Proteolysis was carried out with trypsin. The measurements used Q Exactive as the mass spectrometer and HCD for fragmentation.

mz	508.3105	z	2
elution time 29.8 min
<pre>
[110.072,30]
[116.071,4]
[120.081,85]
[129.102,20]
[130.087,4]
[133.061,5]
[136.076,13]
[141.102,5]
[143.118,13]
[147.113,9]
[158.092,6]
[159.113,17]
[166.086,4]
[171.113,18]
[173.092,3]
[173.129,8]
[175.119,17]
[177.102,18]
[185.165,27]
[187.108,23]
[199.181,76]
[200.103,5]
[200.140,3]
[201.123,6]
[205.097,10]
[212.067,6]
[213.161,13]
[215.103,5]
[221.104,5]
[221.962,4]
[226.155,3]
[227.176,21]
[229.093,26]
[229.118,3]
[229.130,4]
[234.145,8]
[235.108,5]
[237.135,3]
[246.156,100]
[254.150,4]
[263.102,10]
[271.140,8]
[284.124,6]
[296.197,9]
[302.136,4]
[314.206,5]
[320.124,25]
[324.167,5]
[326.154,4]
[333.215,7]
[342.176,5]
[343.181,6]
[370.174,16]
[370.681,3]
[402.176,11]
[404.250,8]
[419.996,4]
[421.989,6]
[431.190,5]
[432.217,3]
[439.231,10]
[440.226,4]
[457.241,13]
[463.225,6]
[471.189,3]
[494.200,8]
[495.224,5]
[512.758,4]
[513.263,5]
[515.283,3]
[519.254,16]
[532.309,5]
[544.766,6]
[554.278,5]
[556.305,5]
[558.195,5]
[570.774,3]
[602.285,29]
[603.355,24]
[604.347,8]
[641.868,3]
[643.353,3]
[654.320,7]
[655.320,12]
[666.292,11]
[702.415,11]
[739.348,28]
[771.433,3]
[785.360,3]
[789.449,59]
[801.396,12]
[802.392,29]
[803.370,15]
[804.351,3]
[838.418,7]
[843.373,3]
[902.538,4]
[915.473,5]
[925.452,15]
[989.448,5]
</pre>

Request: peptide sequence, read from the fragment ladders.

Taking the precursor at m/z 508.3105 with its charge of 2+, we get a neutral mass of 1014.606 Da.

The y ions, taken from the C-terminus, build up from water plus a proton (19.018):
y1 147.113: +128.095 = K
y2 234.145: +87.032 = S
y3 333.215: +99.070 = V
y4 404.250: +71.035 = A
y5 532.309: +128.059 = Q
y7 702.415: +170.106 = tentatively A + V, or G + L/I, order unknown
y8 789.449: +87.034 = S
y9 902.538: +113.089 = L/I
The whole peptide (MH+) lies 113.08 above the last y ion, matching L/I

b ladder from the N-terminus, baseline proton = 1.007:
b2 227.176: +226.169 = perhaps L/I + L/I
b3 314.206: +87.030 = S

Together the steps give LLS[gap 170.106]QAVSK, with each open stretch written as its mass. L is written for L/I.

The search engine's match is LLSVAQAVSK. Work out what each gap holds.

170.106 Da is VA, whose residues add up to 170.106.
Whole peptide: calculated 1014.607 Da, measured 1014.606.

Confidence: secure, 99%
Ions assigned: 129.102 (y1-H2O), 130.087 (y1-NH3), 147.113 (y1), 199.181 (a2), 227.176 (b2), 234.145 (y2), 271.140 (AQA internal), 296.197 (b3-H2O), 314.206 (b3), 333.215 (y3), 404.250 (y4), 515.283 (y5-NH3), 532.309 (y5), 702.415 (y7), 771.433 (y8-H2O), 789.449 (y8), 902.538 (y9)